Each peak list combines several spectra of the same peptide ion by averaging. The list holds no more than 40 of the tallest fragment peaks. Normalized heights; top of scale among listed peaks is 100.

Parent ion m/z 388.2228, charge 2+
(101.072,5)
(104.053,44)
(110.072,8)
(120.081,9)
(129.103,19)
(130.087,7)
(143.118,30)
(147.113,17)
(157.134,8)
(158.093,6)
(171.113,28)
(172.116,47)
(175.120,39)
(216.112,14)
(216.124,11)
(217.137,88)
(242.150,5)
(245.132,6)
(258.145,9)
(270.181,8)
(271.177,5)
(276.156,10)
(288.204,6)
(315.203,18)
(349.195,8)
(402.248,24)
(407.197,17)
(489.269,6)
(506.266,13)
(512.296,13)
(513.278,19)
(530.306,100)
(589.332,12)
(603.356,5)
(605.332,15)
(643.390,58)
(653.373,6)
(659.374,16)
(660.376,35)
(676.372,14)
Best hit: VAVVMEK (confidence 0.99)
Molecular formula: C34H62N8O10S
Intensity explained: 28%
Backbone bonds with an ion: 6 of 6
Annotated peaks:
(101.072,5) "unassigned"
(104.053,44) "imm(M)"
(110.072,8) "unassigned"
(120.081,9) "unassigned"
(129.103,19) "y1-H2O"
(130.087,7) "y1-NH3"
(143.118,30) "a2"
(147.113,17) "y1"
(157.134,8) "unassigned"
(158.093,6) "unassigned"
(171.113,28) "b2"
(172.116,47) "unassigned"
(175.120,39) "unassigned"
(216.112,14) "unassigned"
(216.124,11) "unassigned"
(217.137,88) "unassigned"
(242.150,5) "unassigned"
(245.132,6) "unassigned"
(258.145,9) "y2-H2O"
(270.181,8) "b3"
(271.177,5) "unassigned"
(276.156,10) "y2"
(288.204,6) "unassigned"
(315.203,18) "unassigned"
(349.195,8) "unassigned"
(402.248,24) "unassigned"
(407.197,17) "y3"
(489.269,6) "unassigned"
(506.266,13) "y4"
(512.296,13) "unassigned"
(513.278,19) "unassigned"
(530.306,100) "unassigned"
(589.332,12) "unassigned"
(603.356,5) "unassigned"
(605.332,15) "y5"
(643.390,58) "unassigned"
(653.373,6) "unassigned"
(659.374,16) "unassigned"
(660.376,35) "unassigned"
(676.372,14) "y6"

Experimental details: The material is from Escherichia coli. Fragmentation method: HCD.